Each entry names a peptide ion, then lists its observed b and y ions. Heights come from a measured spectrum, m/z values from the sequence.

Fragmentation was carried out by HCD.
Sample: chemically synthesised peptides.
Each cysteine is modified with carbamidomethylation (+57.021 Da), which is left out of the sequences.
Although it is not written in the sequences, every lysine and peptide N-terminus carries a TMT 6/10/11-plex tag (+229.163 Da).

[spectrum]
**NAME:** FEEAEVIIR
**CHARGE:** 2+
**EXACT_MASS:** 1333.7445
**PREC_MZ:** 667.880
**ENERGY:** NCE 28
Peak m/z,Int. (%),Annotation
175.119,100,y1
288.203,6,y2
377.239,35,b1
401.287,10,y3
500.355,77,y4
506.281,33,b2
635.324,41,b3
700.435,51,y6
706.361,10,b4
829.478,28,y7
835.404,87,b5
934.472,58,b6
958.520,25,y8
1047.556,56,b7
1160.640,40,b8

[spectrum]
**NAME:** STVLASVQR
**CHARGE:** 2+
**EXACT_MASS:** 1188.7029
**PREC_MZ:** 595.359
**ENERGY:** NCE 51
Peak m/z,Int. (%),Annotation
175.119,71,y1
303.178,9,y2
317.202,34,b1
402.246,4,y3
418.250,75,b2
517.318,100,b3
560.315,5,y5
630.402,62,b4
701.440,23,b5
772.468,2,y7
788.472,4,b6

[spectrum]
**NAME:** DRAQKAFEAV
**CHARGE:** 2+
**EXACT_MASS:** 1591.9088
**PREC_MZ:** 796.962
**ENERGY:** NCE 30
Peak m/z,Int. (%),Annotation
118.086,2,y1
345.197,35,b1
501.298,11,b2
529.330,19,b5^2+
564.848,21,b6^2+
572.335,3,b3
624.867,57,y9^2+
638.382,28,b7^2+
700.394,4,b4
702.904,100,b8^2+
738.422,45,b9^2+
893.529,4,y6
1092.625,8,y8
1248.726,7,y9

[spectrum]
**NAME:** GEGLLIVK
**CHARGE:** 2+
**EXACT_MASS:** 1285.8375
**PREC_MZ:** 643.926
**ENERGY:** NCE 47
Peak m/z,Int. (%),Annotation
287.192,22,b1
376.276,46,y1
416.234,31,b2
473.256,64,b3
475.344,37,y2
586.340,100,b4
588.428,18,y3
699.424,81,b5
701.512,8,y4
812.508,19,b6
871.618,2,y6
911.576,4,b7

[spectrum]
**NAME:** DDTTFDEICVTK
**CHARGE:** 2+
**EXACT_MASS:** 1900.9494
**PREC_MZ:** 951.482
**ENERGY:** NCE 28
Peak m/z,Int. (%),Annotation
345.197,36,b1
376.276,60,y1
460.224,95,b2
477.323,59,y2
561.272,22,b3
576.392,24,y3
662.319,23,b4
736.422,52,y4
809.388,23,b5
849.507,32,y5
924.415,100,b6
978.549,76,y6
1053.457,34,b7
1093.576,20,y7
1166.542,25,b8
1240.645,12,y8
1341.692,13,y9
1425.641,10,b10
1442.740,23,y10
1526.688,7,b11
1557.767,6,y11

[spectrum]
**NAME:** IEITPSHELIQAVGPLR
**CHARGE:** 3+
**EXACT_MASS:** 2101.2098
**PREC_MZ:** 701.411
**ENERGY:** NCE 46
Peak m/z,Int. (%),Annotation
175.119,37,y1
271.176,7,y5^2+
288.203,2,y2
343.254,34,b1
385.256,6,y3
427.266,1,y8^2+
442.277,15,y4
472.297,100,b2
504.290,12,b7^2+
541.346,11,y5
568.811,20,b8^2+
585.381,64,b3
612.383,21,y6
625.353,7,b9^2+
686.429,82,b4
740.441,29,y7
783.481,4,b5
853.525,31,y8
870.513,62,b6
966.609,21,y9
1095.652,14,y10
1232.711,2,y11
1416.796,1,y13

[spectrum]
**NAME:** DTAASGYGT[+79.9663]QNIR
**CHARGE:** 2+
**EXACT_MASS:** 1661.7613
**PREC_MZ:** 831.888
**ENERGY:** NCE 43
Peak m/z,Int. (%),Annotation
175.119,100,y1
288.203,21,y2
345.197,94,b1
402.246,9,y3
446.245,62,b2
517.282,75,b3
530.305,20,y4
588.319,53,b4
675.351,38,b5
732.373,75,b6
895.436,35,b7

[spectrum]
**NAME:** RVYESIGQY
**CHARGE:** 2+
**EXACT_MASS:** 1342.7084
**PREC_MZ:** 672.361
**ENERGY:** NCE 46
Peak m/z,Int. (%),Annotation
182.081,87,y1
310.140,3,y2
386.271,78,b1
389.226,100,b4^2+
432.742,72,b5^2+
485.340,16,b2
489.285,7,b6^2+
517.795,10,b7^2+
648.403,27,b3
777.446,98,b4
864.478,52,b5
977.562,12,b6
1034.583,12,b7

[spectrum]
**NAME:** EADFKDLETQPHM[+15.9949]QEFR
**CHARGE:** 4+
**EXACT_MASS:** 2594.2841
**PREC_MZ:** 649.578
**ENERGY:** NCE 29
Peak m/z,Int. (%),Annotation
175.119,10,y1
322.187,57,y2
432.195,10,y6^2+
451.230,3,y3
480.721,77,y7^2+
525.305,20,b5^2+
545.277,37,b3
579.289,10,y4
582.819,77,b6^2+
595.275,10,y9^2+
623.996,27,b12^3+
635.323,3,y13^3+
639.361,33,b7^2+
673.008,3,b13^3+
684.345,40,y14^3+
703.882,83,b8^2+
715.694,10,b14^3+
716.338,10,y11^2+
726.324,27,y5
754.406,40,b9^2+
758.709,67,b15^3+
818.435,100,b10^2+
863.383,10,y6
960.436,43,y7

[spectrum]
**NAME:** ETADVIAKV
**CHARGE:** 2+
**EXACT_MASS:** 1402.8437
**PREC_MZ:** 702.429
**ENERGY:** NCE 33
Peak m/z,Int. (%),Annotation
359.213,66,b1
460.260,24,b2
475.344,30,y2
531.298,18,b3
546.381,46,y3
643.890,100,b8^2+
646.325,91,b4
659.465,34,y4
745.393,31,b5
758.534,45,y5
858.477,21,b6
873.561,11,y6
929.514,12,b7
944.598,11,y7
1045.646,18,y8

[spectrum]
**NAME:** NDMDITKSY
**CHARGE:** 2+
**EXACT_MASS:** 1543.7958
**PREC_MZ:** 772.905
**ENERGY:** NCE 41
Peak m/z,Int. (%),Annotation
344.213,14,b1
459.240,49,b2
590.281,11,b3
626.371,12,y3
638.852,6,b7^2+
705.307,100,b4
727.419,17,y4
818.392,16,b5
840.503,15,y5
919.439,10,b6
955.530,6,y6
1086.570,3,y7
1201.597,4,y8

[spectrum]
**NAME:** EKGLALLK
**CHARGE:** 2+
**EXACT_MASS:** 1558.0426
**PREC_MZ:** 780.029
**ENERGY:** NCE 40
Peak m/z,Int. (%),Annotation
359.213,19,b1
376.276,100,y1
443.792,9,b4^2+
479.310,19,b5^2+
489.360,28,y2
535.852,8,b6^2+
600.926,19,y7^2+
602.444,17,y3
673.481,22,y4
716.471,29,b2
773.492,24,b3
786.565,6,y5
843.586,26,y6
886.576,39,b4
957.613,63,b5
1070.697,44,b6
1183.781,25,b7
1200.844,10,y7